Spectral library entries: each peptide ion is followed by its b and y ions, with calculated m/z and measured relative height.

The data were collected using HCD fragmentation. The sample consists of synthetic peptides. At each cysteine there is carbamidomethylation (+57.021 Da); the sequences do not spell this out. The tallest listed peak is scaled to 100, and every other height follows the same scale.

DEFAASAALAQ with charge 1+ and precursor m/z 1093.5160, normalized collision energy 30
147.076   22% (y1)
218.114   41% (y2)
245.077   46% (b2)
331.198   12% (y3)
392.145   100% (b3)
402.235   7% (y4)
463.182   93% (b4)
473.272   4% (y5)
534.219   85% (b5)
621.251   38% (b6)
692.289   68% (b7)
763.326   100% (b8)
876.410   18% (b9)
947.447   4% (b10)

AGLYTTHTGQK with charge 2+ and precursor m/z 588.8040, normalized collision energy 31
129.066   3% (b2)
147.113   19% (y1)
242.150   51% (b3)
332.193   10% (y3)
386.701   2% (y7++)
405.213   3% (b4)
433.241   23% (y4)
468.233   44% (y8++)
524.775   25% (y9++)
553.285   29% (y10++)
570.299   19% (y5)
671.347   38% (y6)
772.395   100% (y7)
845.415   5% (b8)
902.437   3% (b9)
935.458   81% (y8)
1030.495   10% (b10)
1105.564   2% (y10)

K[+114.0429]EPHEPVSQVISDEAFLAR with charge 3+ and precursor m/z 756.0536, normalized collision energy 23
175.119   6% (y1)
246.156   6% (y2)
359.240   3% (y3)
372.188   8% (b2)
466.235   9% (b7++)
506.309   8% (y4)
509.751   4% (b8++)
511.269   9% (y9++)
560.803   4% (y10++)
573.781   49% (b9++)
577.346   7% (y5)
606.299   3% (b4)
623.315   100% (b10++)
679.857   53% (b11++)
706.388   12% (y6)
723.373   25% (b12++)
735.342   7% (b5)
766.409   6% (y14++)
780.886   5% (b13++)
821.415   23% (y7)
845.408   9% (b14++)
880.926   11% (b15++)
908.447   83% (y8)
931.463   11% (b7)
947.987   9% (y17++)
954.460   9% (b16++)
1011.002   7% (b17++)
1021.531   59% (y9)
1120.600   18% (y10)
1146.554   10% (b9)
1245.622   10% (b10)

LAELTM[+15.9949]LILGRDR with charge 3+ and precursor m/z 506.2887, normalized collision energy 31
175.119   13% (y1)
185.128   29% (b2)
308.680   1% (y5++)
314.171   9% (b3)
365.222   2% (y6++)
421.764   4% (y7++)
495.282   6% (y8++)
503.268   1% (y4)
545.805   30% (y9++)
602.348   33% (y10++)
614.360   1% (b11++)
616.353   2% (y5)
666.869   100% (y11++)
702.387   77% (y12++)